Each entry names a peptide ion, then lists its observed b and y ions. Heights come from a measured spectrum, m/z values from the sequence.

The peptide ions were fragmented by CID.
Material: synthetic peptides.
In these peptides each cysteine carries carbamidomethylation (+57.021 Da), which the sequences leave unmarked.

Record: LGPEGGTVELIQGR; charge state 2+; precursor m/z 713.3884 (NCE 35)
232.140 4 y2
268.166 1 b3
360.199 14 y3
397.208 4 b4
454.230 3 b5
458.267 1 y8 2+
473.283 14 y4
511.251 2 b6
515.288 1 y10 2+
586.367 14 y5
612.299 3 b7
628.336 100 y12 2+
656.846 22 y13 2+
715.410 1 y6
814.478 17 y7
840.410 5 b9
915.526 10 y8
953.494 7 b10
972.547 16 y9
1029.569 31 y10
1066.578 8 b11
1158.611 3 y11
1194.636 5 b12
1251.658 1 b13
1255.664 1 y12
1312.686 1 y13

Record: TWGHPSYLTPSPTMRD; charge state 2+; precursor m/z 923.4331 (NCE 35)
288.134 1 b2
290.146 1 y2
345.156 1 b3
421.186 1 y3
471.727 2 b8 2+
482.215 24 b4
509.255 1 y9 2+
522.234 1 y4
522.251 1 b9 2+
579.267 3 b5
590.787 2 y10 2+
614.293 1 b11 2+
619.287 6 y5
634.303 1 y11 2+
666.299 2 b6
682.829 7 y12 2+
706.319 3 y6
713.344 15 b13 2+
751.359 14 y13 2+
779.870 27 y14 2+
803.372 41 y7
829.363 10 b7
856.914 14 b15 2+
872.909 5 y15 2+
904.419 36 y8
942.447 10 b8
1017.503 10 y9
1043.495 14 b9
1140.547 1 b10
1180.567 6 y10
1227.579 4 b11
1267.599 9 y11
1324.632 1 b12
1364.651 100 y12
1425.680 1 b13
1501.710 1 y13
1556.720 1 b14
1558.732 2 y14

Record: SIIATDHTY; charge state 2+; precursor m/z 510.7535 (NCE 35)
182.081 7 y1
201.123 34 b2
268.111 1 y4 2+
283.129 4 y2
314.207 25 b3
354.153 1 y6 2+
385.245 17 b4
410.695 37 y7 2+
420.188 10 y3
420.217 10 b8 2+
467.237 1 y8 2+
486.292 6 b5
535.215 12 y4
601.319 1 b6
636.262 33 y5
707.299 54 y6
738.378 5 b7
820.384 100 y7
839.426 10 b8

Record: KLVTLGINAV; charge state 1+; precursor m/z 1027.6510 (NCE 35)
303.166 1 y3
341.255 3 b3
416.250 1 y4
442.302 3 b4
473.272 2 y5
555.386 29 b5
586.356 6 y6
612.408 13 b6
687.404 11 y7
725.492 93 b7
786.472 6 y8
839.535 39 b8
899.556 3 y9
910.572 100 b9

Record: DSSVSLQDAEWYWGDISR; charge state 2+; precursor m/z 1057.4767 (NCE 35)
375.235 12 y3
389.167 2 b4
476.199 3 b5
490.262 9 y4
547.283 52 y5
589.283 5 b6
606.278 1 y9 2+
699.310 7 y11 2+
717.341 8 b7
733.363 100 y6
763.339 2 y12 2+
819.881 1 y13 2+
832.368 5 b8
863.397 5 y14 2+
896.426 99 y7
903.405 9 b9
912.931 8 y15 2+
956.447 8 y16 2+
1032.448 22 b10
1082.505 86 y8
1211.548 43 y9
1218.527 25 b11
1282.585 26 y10
1381.591 24 b12
1397.612 38 y11
1525.671 31 y12
1567.670 23 b13
1624.691 4 b14
1638.755 9 y13
1725.787 22 y14
1739.718 6 b15
1852.802 8 b16
1939.834 5 b17

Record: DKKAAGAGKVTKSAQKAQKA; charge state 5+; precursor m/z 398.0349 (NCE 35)
148.425 1 b4 3+
172.104 3 b5 3+
191.111 2 b6 3+
209.126 15 y4 2+
214.790 1 b7 3+
218.150 7 y2
222.134 6 b4 2+
225.138 1 y6 3+
244.129 19 b2
248.817 4 y7 3+
257.653 9 b5 2+
273.174 5 y5 2+
277.828 5 y8 3+
286.164 2 b6 2+
309.519 12 b10 3+
337.203 9 y6 2+
343.201 6 b11 3+
346.208 9 y3
350.193 6 b8 2+
354.208 47 y10 3+
385.900 41 b12 3+
387.231 52 y11 3+
414.240 20 b9 2+
414.910 20 b13 3+
416.238 32 y8 2+
417.246 30 y4
429.930 9 y12 3+
443.261 23 b4
448.937 35 y13 3+
463.775 17 b10 2+
472.616 27 y14 3+
481.276 23 b15 3+
491.623 100 y15 3+
514.298 10 b5
515.302 27 y16 3+
523.974 16 b16 3+
530.809 20 y10 2+
538.981 9 y17 3+
545.341 12 y5
547.653 2 b17 3+
571.320 5 b6
578.346 3 b12 2+
580.343 9 y11 2+
581.679 8 y18 3+
590.339 4 b18 3+
624.378 1 y19 3+
642.357 3 b7
644.391 2 y12 2+
657.380 3 b14 2+
672.902 3 y13 2+
673.399 3 y6
699.378 3 b8
721.410 3 b15 2+
744.436 1 y7
772.449 1 y16 2+
785.457 1 b16 2+
827.473 1 b9
831.468 2 y8
872.015 1 y18 2+
926.542 1 b10
1027.589 1 b11

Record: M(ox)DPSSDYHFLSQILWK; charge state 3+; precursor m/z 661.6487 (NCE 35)
263.070 6 b2
333.192 2 y2
344.213 1 y5 2+
360.122 1 b3
444.271 1 y7 2+
446.276 1 y3
447.154 1 b4
475.171 3 b8 2+
517.805 1 y8 2+
534.186 1 b5
548.706 8 b9 2+
559.360 2 y4
586.335 2 y9 2+
605.248 3 b10 2+
649.213 7 b6
667.866 4 y10 2+
687.419 1 y5
712.793 1 b12 2+
725.380 1 y11 2+
768.896 2 y12 2+
769.335 4 b13 2+
774.451 4 y6
812.277 6 b7
812.412 6 y13 2+
825.877 2 b14 2+
860.938 100 y14 2+
887.535 3 y7
918.452 6 y15 2+
918.917 6 b15 2+
949.336 1 b8
1034.603 4 y8
1096.404 2 b9
1171.662 1 y9
1209.488 1 b10
1334.726 1 y10
1537.663 1 b13
1650.747 1 b14

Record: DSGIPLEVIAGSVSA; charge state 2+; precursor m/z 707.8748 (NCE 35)
203.066 1 b2
260.088 5 b3
276.155 4 y3
363.187 2 y4
373.172 37 b4
420.209 17 y5
470.225 2 b5
491.246 25 y6
583.309 10 b6
604.330 32 y7
712.351 3 b7
811.420 34 b8
832.441 8 y9
924.504 33 b9
945.525 3 y10
995.541 40 b10
1042.578 100 y11
1052.562 5 b11
1139.594 10 b12
1155.662 2 y12
1212.683 6 y13
1238.663 18 b13
1299.715 1 y14
1325.695 1 b14

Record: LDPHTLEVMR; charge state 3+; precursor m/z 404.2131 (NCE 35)
175.119 11 y1
203.118 5 y3 2+
229.118 100 b2
232.119 1 b4 2+
267.639 1 y4 2+
282.642 1 b5 2+
306.159 20 y2
324.181 5 y5 2+
326.171 19 b3
339.184 11 b6 2+
374.705 5 y6 2+
403.706 1 b7 2+
405.228 1 y3
443.234 10 y7 2+
453.240 8 b8 2+
463.230 3 b4
534.270 27 y4
549.274 29 y9 2+
564.278 3 b5
647.354 1 y5
677.362 4 b6
748.402 9 y6
806.404 4 b7
885.461 1 y7
905.473 1 b8